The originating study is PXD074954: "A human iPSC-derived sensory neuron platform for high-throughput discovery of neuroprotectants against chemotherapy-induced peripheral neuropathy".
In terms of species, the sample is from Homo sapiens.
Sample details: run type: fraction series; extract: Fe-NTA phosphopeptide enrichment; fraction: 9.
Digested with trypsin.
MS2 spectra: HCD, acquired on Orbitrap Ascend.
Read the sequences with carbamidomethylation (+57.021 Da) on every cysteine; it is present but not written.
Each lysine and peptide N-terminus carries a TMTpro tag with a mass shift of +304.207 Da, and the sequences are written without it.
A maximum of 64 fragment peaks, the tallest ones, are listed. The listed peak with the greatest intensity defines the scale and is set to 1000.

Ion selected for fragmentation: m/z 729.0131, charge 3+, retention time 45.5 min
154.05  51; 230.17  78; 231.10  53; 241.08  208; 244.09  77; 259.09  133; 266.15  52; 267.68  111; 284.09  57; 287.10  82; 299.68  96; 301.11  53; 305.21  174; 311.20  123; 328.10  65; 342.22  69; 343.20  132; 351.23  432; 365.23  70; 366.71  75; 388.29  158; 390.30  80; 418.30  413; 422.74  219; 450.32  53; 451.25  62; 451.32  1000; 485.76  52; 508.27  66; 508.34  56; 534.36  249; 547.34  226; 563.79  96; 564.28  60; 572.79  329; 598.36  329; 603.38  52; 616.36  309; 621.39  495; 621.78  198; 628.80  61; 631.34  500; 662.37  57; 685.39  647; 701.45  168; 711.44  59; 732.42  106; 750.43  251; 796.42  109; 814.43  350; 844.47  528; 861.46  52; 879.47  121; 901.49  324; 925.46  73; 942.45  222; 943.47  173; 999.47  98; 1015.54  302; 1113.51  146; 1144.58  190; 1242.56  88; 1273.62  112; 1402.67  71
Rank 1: LES(+79.97)IDGNEEESM(+15.99)K
Est. probability: 99%
Alternatives: n/a
Theoretical neutral mass: 2184.0154 Da | Precursor error: +0.9 ppm | Matched intensity: 71% | Taxon: Homo sapiens
Assignments: y1 +K = 451.32, y2 +M(+15.99) = 598.36, y2²⁺ = 299.68, y3 +S = 685.39, y3²⁺ = 343.20, y4 +E = 814.43, y5 +E = 943.47, b1 +L = 418.30, b2 +E = 547.34, b5 +S(+79.97)ID = 942.45, b6 +G = 999.47, b7 +N = 1113.51, b8 +E = 1242.56, y2-CH4SO = 534.36, y2-CH4SO²⁺ = 267.68, y3-CH4SO = 621.39, y3-CH4SO²⁺ = 311.20, y4-CH4SO = 750.43, y4-H2O = 796.42, y5-CH4SO = 879.47, y5-H2O = 925.46, b3-H3PO4 = 616.36, b5-H3PO4 = 844.47, b6-H3PO4 = 901.49, b7-H3PO4 = 1015.54, b8-H3PO4 = 1144.58, b9-H3PO4 = 1273.62, b10-H3PO4 = 1402.67, a1 = 390.30, internal EE-CO = 231.10, internal EE-H2O = 241.08, internal NE = 244.09, internal EE = 259.09, internal DGN = 287.10, internal GNE = 301.11, intact tag = 305.21